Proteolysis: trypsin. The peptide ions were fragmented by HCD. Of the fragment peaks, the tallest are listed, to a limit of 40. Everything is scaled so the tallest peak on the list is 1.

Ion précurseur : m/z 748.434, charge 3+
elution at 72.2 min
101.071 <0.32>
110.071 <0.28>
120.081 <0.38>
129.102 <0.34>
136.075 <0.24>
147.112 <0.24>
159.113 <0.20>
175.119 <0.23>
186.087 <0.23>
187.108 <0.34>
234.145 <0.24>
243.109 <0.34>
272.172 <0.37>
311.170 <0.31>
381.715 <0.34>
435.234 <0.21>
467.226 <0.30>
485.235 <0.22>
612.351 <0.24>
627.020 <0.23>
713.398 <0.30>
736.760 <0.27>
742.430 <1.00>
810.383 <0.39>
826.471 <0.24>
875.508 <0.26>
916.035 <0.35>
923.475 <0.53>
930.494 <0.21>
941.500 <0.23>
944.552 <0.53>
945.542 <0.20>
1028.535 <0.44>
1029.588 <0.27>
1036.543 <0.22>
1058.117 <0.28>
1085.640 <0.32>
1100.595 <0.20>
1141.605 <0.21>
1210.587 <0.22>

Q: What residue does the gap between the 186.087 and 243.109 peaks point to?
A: It works out to 57.022, which fits glycine (G) (residue mass 57.021).

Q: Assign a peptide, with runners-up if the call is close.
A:
1) QGGLGPIRIPLLSDLTHQISK 99%

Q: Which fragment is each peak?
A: 147.11 -> y1, 234.15 -> y2, 612.35 -> y5, 713.40 -> y6, 826.47 -> y7, 941.50 -> y8, 1028.54 -> y9, 1141.61 -> y10, 916.04 -> y16²⁺, 944.55 -> y17²⁺, 1029.59 -> y19²⁺, 1058.12 -> y20²⁺, 186.09 -> b2, 243.11 -> b3, 129.10 -> y1-H2O, 381.72 -> b8-NH3²⁺, 875.51 -> b9-NH3, 1085.64 -> b11-NH3, 101.07 -> a1, 742.43 -> p-H2O³⁺, 467.23 -> internal DLTH, 110.07 -> immonium H

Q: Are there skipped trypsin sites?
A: Missed sites: 1, after R8.

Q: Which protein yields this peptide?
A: Peroxiredoxin-4 (PRDX4, Q13162), residues 166 to 186.

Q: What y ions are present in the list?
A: y1, y2, y5, y6, y7, y8, y9, y10, y16, y17, y19 and y20.